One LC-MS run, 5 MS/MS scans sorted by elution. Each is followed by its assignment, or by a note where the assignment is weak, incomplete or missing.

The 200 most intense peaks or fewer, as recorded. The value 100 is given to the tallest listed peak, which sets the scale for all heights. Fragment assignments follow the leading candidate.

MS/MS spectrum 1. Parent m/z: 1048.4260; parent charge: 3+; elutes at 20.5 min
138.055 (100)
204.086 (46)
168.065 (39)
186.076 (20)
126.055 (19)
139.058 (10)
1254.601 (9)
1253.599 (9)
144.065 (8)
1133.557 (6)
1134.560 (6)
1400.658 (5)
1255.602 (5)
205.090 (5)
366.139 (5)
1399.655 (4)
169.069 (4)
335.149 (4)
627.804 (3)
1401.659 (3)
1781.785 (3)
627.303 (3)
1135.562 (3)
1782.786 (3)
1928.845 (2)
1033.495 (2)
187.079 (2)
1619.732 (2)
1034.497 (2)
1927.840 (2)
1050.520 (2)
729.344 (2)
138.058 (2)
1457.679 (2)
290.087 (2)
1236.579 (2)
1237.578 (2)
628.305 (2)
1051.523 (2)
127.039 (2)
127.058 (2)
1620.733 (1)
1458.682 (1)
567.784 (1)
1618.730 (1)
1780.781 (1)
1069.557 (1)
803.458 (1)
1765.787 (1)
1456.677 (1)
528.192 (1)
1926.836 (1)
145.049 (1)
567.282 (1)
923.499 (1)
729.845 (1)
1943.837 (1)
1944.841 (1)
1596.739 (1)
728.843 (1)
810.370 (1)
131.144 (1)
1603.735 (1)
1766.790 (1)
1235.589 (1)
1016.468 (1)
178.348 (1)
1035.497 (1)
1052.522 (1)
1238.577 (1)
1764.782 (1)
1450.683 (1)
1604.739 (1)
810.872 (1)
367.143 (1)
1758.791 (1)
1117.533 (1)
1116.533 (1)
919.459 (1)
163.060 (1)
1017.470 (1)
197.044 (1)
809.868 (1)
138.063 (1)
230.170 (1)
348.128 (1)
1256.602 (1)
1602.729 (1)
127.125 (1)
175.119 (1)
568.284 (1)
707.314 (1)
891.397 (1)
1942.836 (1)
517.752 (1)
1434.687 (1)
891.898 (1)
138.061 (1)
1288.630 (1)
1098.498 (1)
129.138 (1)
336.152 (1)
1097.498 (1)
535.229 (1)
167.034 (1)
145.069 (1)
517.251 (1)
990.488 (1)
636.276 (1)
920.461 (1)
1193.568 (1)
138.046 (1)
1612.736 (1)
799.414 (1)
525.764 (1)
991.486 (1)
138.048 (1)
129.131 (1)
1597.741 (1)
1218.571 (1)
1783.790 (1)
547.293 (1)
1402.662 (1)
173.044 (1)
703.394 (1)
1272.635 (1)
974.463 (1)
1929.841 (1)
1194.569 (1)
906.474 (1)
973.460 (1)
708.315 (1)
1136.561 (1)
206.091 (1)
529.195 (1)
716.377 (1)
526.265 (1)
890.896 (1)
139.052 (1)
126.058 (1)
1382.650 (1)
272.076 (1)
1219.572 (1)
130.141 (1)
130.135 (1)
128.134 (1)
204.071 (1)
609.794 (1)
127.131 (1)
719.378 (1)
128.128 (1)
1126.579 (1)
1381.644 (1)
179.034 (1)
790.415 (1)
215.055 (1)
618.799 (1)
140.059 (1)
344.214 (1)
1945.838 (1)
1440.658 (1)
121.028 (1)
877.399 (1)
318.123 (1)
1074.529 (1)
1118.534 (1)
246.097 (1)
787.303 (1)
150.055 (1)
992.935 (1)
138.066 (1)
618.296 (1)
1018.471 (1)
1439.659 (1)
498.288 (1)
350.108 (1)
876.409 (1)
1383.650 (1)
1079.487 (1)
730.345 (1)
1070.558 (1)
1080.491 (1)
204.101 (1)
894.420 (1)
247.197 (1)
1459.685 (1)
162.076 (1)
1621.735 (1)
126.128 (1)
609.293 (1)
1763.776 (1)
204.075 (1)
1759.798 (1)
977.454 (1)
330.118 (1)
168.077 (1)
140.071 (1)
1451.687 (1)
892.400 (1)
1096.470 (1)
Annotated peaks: none made
Match: none found

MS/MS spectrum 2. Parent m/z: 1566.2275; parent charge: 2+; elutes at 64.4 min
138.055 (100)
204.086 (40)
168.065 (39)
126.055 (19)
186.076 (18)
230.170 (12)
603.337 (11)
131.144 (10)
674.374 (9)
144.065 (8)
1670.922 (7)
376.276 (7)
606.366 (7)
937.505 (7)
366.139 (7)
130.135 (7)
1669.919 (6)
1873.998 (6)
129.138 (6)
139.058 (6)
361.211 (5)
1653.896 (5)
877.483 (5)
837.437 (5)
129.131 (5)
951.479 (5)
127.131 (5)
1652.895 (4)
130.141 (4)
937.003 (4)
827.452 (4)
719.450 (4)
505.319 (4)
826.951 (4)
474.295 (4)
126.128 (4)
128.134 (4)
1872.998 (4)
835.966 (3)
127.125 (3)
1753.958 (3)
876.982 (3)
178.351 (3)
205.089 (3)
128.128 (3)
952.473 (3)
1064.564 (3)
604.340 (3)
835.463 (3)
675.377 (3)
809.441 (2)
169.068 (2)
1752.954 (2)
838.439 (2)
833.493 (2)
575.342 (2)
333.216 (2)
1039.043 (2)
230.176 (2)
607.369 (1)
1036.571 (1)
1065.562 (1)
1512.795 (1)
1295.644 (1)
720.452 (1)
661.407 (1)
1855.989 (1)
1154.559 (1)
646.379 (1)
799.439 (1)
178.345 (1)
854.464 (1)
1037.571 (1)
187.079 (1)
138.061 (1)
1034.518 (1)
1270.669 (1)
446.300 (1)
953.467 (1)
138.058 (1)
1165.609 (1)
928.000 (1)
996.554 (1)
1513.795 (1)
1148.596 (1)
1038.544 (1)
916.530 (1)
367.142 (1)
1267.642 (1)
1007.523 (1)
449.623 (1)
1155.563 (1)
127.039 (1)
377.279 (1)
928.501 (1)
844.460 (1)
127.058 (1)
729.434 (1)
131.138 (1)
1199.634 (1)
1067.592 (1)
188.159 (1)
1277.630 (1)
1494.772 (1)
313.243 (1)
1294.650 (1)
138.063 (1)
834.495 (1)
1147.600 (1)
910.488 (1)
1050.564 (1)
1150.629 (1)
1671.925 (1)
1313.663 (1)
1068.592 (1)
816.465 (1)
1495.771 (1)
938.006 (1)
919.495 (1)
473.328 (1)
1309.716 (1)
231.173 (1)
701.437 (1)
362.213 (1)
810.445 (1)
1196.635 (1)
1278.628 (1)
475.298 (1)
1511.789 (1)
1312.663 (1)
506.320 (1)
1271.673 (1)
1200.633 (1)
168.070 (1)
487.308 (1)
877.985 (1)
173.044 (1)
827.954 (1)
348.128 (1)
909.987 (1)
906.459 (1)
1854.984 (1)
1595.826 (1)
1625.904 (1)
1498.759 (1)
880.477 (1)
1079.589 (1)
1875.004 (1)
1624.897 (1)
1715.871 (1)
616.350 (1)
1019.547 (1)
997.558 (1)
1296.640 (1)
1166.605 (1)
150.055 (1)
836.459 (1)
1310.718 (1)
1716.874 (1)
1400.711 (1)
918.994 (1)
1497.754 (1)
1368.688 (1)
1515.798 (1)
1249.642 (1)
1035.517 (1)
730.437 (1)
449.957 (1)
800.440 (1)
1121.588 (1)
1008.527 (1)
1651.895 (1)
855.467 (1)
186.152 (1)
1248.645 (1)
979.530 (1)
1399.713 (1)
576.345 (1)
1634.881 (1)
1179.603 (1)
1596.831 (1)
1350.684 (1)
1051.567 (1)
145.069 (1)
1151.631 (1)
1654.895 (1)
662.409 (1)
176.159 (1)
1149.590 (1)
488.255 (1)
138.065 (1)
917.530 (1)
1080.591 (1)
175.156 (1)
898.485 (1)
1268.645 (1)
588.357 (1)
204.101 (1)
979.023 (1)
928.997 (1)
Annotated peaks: 138.06 HexNAc fragment, 204.09 HexNAc, 168.07 HexNAc-2H2O, 186.08 HexNAc-H2O, 230.17 tag ion, 603.34 b3, 131.14 reporter ion, 674.37 b4, 144.07 HexNAc fragment, 1670.92 Y0 13C, 376.28 y1, 606.37 y3, 937.51 Y1++ 13C, 366.14 HexHexNAc, 130.14 reporter ion, 1669.92 Y0, 1874.00 Y1 13C, 129.14 reporter ion, 361.21 b1, 837.44 b5, 129.13 reporter ion, 951.48 b6, 127.13 reporter ion, 130.14 reporter ion, 937.00 Y1++, 719.45 y4, 505.32 y2, 474.30 b2, 126.13 reporter ion, 128.13 reporter ion, 1873.00 Y1, 835.97 Y0++ 13C, 127.13 reporter ion, 205.09 HexNAc 13C, 128.13 reporter ion, 1064.56 b7, 604.34 b3 13C, 835.46 Y0++, 675.38 b4 13C, 809.44 a5, 169.07 HexNAc-2H2O 13C, 838.44 b5 13C, 833.49 y5, 575.34 a3, 333.22 a1, 607.37 y3 13C, 1036.57 a7, 1065.56 b7 13C, 720.45 y4 13C, 646.38 a4, 1037.57 a7 13C, 187.08 HexNAc-H2O 13C, 446.30 a2, 1165.61 b8, 996.55 y6, 367.14 HexHexNAc 13C, 377.28 y1 13C, 131.14 reporter ion, 834.50 y5 13C, 1671.93 Y0 13C2, 938.01 Y1++ 13C2, 231.17 tag ion 13C, 701.44 y4-H2O, 362.21 b1 13C, 810.45 a5 13C, 475.30 b2 13C, 506.32 y2 13C, 487.31 y2-H2O, 1875.00 Y1 13C2, 997.56 y6 13C, 1166.61 b8 13C, 576.35 a3 13C, 145.07 HexNAc fragment 13C, 588.36 y3-H2O
Match: [+229.1629]-MLEAYN[+1460.5288]LTEK[+229.1629] picked at isotope +1
ID confidence: 90%
Calculated mass: 3129.4450 Da | Cleavages seen: 9 of 9 | Order not fixed by the main ion series: none

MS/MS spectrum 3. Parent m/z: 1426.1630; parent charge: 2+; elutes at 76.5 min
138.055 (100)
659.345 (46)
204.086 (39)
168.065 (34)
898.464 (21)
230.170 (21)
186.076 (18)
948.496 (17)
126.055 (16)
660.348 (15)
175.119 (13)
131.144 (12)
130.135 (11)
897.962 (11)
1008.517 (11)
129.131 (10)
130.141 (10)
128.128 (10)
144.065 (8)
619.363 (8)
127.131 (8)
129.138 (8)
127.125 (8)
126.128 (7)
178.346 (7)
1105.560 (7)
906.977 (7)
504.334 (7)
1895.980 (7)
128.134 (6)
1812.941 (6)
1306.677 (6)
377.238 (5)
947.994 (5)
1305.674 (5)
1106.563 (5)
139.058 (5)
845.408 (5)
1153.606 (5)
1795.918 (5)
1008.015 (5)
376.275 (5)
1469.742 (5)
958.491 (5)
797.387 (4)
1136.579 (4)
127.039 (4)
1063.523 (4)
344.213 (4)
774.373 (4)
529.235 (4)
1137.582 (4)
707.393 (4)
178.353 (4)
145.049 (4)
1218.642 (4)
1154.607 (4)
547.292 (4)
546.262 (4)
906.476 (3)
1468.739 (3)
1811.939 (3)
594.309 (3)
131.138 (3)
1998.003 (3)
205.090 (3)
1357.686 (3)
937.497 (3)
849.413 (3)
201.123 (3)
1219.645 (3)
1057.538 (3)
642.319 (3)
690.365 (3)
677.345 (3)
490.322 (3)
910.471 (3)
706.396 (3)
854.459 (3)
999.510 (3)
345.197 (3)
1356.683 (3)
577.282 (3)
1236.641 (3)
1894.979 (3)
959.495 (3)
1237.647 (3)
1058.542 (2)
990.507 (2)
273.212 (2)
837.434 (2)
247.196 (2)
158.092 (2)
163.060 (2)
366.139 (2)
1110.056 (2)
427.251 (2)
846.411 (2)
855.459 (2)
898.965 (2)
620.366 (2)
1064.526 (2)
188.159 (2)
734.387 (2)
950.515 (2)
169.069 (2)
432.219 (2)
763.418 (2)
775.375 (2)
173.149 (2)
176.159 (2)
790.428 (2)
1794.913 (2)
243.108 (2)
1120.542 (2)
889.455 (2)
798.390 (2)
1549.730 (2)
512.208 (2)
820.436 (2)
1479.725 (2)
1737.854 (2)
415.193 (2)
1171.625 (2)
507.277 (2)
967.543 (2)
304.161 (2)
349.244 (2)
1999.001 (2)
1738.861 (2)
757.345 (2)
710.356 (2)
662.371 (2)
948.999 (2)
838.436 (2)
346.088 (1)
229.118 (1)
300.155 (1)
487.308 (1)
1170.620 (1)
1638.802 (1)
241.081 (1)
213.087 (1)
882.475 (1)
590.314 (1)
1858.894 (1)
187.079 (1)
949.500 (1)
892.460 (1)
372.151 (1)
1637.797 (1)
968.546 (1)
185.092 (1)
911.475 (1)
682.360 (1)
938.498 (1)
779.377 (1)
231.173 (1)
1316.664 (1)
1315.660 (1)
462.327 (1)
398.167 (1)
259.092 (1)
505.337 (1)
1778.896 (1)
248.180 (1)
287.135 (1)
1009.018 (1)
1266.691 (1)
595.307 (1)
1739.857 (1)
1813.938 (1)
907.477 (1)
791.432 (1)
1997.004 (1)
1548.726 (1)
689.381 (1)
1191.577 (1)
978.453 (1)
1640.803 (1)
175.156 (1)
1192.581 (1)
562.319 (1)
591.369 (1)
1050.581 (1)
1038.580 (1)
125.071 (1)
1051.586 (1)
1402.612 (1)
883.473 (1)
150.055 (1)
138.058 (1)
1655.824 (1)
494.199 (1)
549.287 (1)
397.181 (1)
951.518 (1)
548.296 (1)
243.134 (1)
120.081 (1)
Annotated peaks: 138.06 HexNAc fragment, 659.35 y5, 204.09 HexNAc, 168.07 HexNAc-2H2O, 230.17 tag ion, 186.08 HexNAc-H2O, 660.35 y5 13C, 175.12 y1, 131.14 reporter ion, 130.14 reporter ion, 1008.52 Y1++ 13C, 129.13 reporter ion, 130.14 reporter ion, 128.13 reporter ion, 144.07 HexNAc fragment, 127.13 reporter ion, 129.14 reporter ion, 127.13 reporter ion, 126.13 reporter ion, 1105.56 y9, 906.98 Y0++ 13C, 128.13 reporter ion, 1812.94 Y0 13C, 1306.68 y11 13C, 1305.67 y11, 1106.56 y9 13C, 139.06 HexNAc fragment 13C, 845.41 y7, 1153.61 b8, 1008.02 Y1++, 1469.74 y12 13C, 958.49 y8, 1136.58 b8-NH3, 344.21 b1, 774.37 y6, 529.24 y4-NH3, 1137.58 b8-NH3 13C, 707.39 b4, 1218.64 y10, 1154.61 b8 13C, 546.26 y4, 906.48 Y0++, 1468.74 y12, 1811.94 Y0, 594.31 b3, 131.14 reporter ion, 205.09 HexNAc 13C, 201.12 int. SI, 1219.65 y10 13C, 642.32 y5-NH3, 690.37 b4-NH3, 854.46 b5, 577.28 b3-NH3, 959.50 y8 13C, 837.43 b5-NH3, 158.09 y1-NH3, 366.14 HexHexNAc, 846.41 y7 13C, 855.46 b5 13C, 950.52 b6-NH3, 169.07 HexNAc-2H2O 13C, 432.22 y3, 775.38 y6 13C, 243.11 int. NQ, 415.19 y3-NH3, 507.28 b2, 967.54 b6, 304.16 y2, 757.35 y6-NH3, 838.44 b5-NH3 13C, 229.12 int. DI, 300.16 int. LAD, 187.08 HexNAc-H2O 13C, 372.15 int. NQE, 968.55 b6 13C, 231.17 tag ion 13C, 1009.02 Y1++ 13C2, 595.31 b3 13C, 1813.94 Y0 13C2, 907.48 Y0++ 13C2, 951.52 b6-NH3 13C
Match: [+229.1629]-NYSIFLADINQER, glycosylated (about 1038 Da of glycan, composition uncertain), taking the precursor as the M+1 isotope peak
ID confidence: 90%

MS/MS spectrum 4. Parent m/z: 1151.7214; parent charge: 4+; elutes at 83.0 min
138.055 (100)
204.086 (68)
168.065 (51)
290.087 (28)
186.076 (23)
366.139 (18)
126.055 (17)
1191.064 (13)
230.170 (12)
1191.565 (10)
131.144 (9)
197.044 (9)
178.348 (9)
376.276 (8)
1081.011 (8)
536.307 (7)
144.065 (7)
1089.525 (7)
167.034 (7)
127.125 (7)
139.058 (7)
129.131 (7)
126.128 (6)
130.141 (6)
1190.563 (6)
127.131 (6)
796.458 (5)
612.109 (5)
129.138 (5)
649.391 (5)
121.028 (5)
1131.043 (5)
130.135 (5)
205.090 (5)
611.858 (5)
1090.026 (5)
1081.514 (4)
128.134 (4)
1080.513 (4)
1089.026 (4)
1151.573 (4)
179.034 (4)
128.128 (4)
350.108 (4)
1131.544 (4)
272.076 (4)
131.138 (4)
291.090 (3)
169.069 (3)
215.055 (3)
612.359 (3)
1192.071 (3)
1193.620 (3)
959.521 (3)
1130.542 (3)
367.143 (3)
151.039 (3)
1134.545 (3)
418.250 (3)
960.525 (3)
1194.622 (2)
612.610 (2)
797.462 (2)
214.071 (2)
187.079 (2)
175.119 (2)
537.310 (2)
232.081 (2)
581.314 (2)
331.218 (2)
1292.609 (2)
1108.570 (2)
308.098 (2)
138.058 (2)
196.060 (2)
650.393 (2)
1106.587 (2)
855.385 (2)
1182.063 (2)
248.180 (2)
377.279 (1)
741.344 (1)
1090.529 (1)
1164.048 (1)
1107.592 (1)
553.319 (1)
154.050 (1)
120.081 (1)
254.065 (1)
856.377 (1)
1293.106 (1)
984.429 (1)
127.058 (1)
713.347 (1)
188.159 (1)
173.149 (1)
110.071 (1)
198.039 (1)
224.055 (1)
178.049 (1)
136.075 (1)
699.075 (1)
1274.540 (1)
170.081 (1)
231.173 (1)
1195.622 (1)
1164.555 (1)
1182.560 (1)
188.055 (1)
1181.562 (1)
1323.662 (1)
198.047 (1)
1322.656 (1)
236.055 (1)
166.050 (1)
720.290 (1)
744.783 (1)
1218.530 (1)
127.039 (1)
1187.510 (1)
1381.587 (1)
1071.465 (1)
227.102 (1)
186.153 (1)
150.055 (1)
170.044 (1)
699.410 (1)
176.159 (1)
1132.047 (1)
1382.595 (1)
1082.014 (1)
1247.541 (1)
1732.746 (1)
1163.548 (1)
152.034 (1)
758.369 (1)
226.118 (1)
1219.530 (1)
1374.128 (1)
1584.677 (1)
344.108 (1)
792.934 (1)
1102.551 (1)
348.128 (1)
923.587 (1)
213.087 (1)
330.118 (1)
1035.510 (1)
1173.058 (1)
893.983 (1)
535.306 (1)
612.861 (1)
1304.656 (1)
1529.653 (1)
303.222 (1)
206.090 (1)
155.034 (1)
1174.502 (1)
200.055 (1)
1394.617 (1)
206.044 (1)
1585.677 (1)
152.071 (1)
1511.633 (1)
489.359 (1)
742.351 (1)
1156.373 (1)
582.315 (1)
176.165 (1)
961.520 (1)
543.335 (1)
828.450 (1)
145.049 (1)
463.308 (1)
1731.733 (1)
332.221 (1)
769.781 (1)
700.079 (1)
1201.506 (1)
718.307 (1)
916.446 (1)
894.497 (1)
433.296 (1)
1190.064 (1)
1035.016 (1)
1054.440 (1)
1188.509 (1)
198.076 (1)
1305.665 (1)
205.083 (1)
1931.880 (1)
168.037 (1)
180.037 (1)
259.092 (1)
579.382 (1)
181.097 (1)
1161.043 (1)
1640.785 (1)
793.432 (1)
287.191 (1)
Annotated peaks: 138.06 HexNAc fragment, 204.09 HexNAc, 168.07 HexNAc-2H2O, 186.08 HexNAc-H2O, 366.14 HexHexNAc, 1191.06 Y1++ 13C, 230.17 tag ion, 1191.57 Y1++ 13C2, 131.14 reporter ion, 376.28 y1, 536.31 y2, 144.07 HexNAc fragment, 1089.53 Y0++ 13C, 127.13 reporter ion, 139.06 HexNAc fragment 13C, 129.13 reporter ion, 126.13 reporter ion, 130.14 reporter ion, 1190.56 Y1++, 127.13 reporter ion, 796.46 y4, 129.14 reporter ion, 649.39 y3, 130.14 reporter ion, 205.09 HexNAc 13C, 1090.03 Y0++ 13C2, 128.13 reporter ion, 1089.03 Y0++, 128.13 reporter ion, 131.14 reporter ion, 169.07 HexNAc-2H2O 13C, 1192.07 Y1++ 13C3, 1193.62 y7, 959.52 y5, 367.14 HexHexNAc 13C, 418.25 b2, 960.53 y5 13C, 1194.62 y7 13C, 797.46 y4 13C, 187.08 HexNAc-H2O 13C, 537.31 y2 13C, 581.31 b3, 331.22 b1, 650.39 y3 13C, 1106.59 y6, 855.39 b5, 377.28 y1 13C, 741.34 b4, 1090.53 Y0++ 13C3, 1107.59 y6 13C, 553.32 a3, 120.08 imm(F), 984.43 b6, 713.35 a4, 136.08 imm(Y), 231.17 tag ion 13C, 1195.62 y7 13C2, 742.35 b4 13C, 582.32 b3 13C, 961.52 y5 13C2, 332.22 b1 13C
Match: [+229.1629]-TSYC[+57.0215]NESFYFLC[+57.0215]K[+229.1629] plus an N-glycan near 2425 Da; its composition is open, taking the precursor as the M+2 isotope peak
ID confidence: 90%

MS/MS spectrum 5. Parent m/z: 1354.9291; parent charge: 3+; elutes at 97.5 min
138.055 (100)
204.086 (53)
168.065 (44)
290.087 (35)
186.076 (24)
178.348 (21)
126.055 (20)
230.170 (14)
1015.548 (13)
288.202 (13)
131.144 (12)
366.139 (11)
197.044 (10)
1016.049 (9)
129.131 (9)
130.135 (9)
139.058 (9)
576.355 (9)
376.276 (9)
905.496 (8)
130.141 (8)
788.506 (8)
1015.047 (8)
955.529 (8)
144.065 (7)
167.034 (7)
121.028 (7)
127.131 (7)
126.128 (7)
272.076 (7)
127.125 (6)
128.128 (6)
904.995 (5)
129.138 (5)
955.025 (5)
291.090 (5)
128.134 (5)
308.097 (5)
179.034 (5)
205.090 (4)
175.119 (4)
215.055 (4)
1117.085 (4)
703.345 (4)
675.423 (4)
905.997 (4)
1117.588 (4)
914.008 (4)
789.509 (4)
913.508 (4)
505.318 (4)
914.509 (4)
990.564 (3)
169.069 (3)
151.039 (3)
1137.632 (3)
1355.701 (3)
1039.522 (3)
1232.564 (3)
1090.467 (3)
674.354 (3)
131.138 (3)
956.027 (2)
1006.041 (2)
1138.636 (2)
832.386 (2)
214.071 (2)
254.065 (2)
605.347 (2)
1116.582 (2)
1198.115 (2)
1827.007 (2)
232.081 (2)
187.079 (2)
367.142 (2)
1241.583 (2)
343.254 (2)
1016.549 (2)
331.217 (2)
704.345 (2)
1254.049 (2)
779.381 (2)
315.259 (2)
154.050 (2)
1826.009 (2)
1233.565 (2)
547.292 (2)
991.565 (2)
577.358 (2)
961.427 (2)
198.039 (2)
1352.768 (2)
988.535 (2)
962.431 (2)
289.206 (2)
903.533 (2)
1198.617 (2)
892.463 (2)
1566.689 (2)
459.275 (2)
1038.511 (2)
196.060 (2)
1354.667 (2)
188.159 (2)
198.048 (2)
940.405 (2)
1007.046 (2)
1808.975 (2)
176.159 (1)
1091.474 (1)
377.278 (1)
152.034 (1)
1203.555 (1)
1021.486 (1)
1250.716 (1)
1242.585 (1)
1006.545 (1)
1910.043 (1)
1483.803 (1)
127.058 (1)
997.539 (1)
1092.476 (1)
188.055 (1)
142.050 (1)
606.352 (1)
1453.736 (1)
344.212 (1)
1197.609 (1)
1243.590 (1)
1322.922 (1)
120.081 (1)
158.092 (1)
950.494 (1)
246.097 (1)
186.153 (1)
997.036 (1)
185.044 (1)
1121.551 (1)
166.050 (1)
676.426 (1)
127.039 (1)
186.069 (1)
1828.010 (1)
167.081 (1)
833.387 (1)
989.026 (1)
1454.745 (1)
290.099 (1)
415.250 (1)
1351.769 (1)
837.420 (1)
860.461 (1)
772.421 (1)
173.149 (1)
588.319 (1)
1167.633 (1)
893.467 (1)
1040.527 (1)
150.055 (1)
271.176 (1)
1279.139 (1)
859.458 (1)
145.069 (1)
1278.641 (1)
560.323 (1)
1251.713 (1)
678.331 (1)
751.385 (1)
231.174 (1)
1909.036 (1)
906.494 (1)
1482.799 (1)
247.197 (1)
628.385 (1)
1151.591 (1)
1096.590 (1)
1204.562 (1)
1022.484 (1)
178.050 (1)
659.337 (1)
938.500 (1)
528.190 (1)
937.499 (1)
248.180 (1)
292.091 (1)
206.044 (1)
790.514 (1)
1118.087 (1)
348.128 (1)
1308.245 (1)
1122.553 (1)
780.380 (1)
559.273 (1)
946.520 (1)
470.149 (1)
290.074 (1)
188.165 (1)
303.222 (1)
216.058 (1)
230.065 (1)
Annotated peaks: 138.06 HexNAc fragment, 204.09 HexNAc, 168.07 HexNAc-2H2O, 290.09 NeuGc-H2O, 186.08 HexNAc-H2O, 230.17 tag ion, 1015.55 Y1++ 13C, 131.14 reporter ion, 366.14 HexHexNAc, 1016.05 Y1++ 13C2, 129.13 reporter ion, 130.14 reporter ion, 139.06 HexNAc fragment 13C, 576.36 y3, 376.28 y1, 130.14 reporter ion, 788.51 y5, 1015.05 Y1++, 144.07 HexNAc fragment, 127.13 reporter ion, 126.13 reporter ion, 127.13 reporter ion, 128.13 reporter ion, 129.14 reporter ion, 291.09 NeuGc-H2O 13C, 128.13 reporter ion, 308.10 NeuGc, 205.09 HexNAc 13C, 1117.09 Y2++ 13C, 675.42 y4, 1117.59 Y2++ 13C2, 914.01 Y0++ 13C, 789.51 y5 13C, 913.51 Y0++, 505.32 y2, 914.51 Y0++ 13C2, 990.56 y7, 169.07 HexNAc-2H2O 13C, 1137.63 y8, 131.14 reporter ion, 1138.64 y8 13C, 1116.58 Y2++, 1198.12 Y3++ 13C, 1827.01 Y0 13C, 187.08 HexNAc-H2O 13C, 367.14 HexHexNAc 13C, 1016.55 Y1++ 13C3, 1826.01 Y0, 991.57 y7 13C, 577.36 y3 13C, 903.53 y6, 1198.62 Y3++ 13C2, 1038.51 b7, 377.28 y1 13C, 1021.49 b7-NH3, 1250.72 y9, 344.21 b1, 1197.61 Y3++, 120.08 imm(F), 676.43 y4 13C, 1828.01 Y0 13C2, 145.07 HexNAc fragment 13C, 1251.71 y9 13C, 231.17 tag ion 13C, 1022.48 b7-NH3 13C, 292.09 NeuGc-H2O 13C2, 790.51 y5 13C2, 1118.09 Y2++ 13C3
Match: [+229.1629]-N[+2236.7623]MTLFSDLVAEK[+229.1629]
ID confidence: 90%
Calculated mass: 4061.7684 Da | Cleavages seen: 10 of 11 | Order not fixed by the main ion series: M2-T3

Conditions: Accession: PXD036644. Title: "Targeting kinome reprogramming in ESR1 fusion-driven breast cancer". The study covers Homo sapiens and Mus musculus. Sample conditions: material: patient-derived xenograft tumor; clinical group: ER-positive breast cancer; fraction: 04. The proteins were cleaved with trypsin. Peptides were fragmented with HCD and the spectra were recorded on LTQ Orbitrap.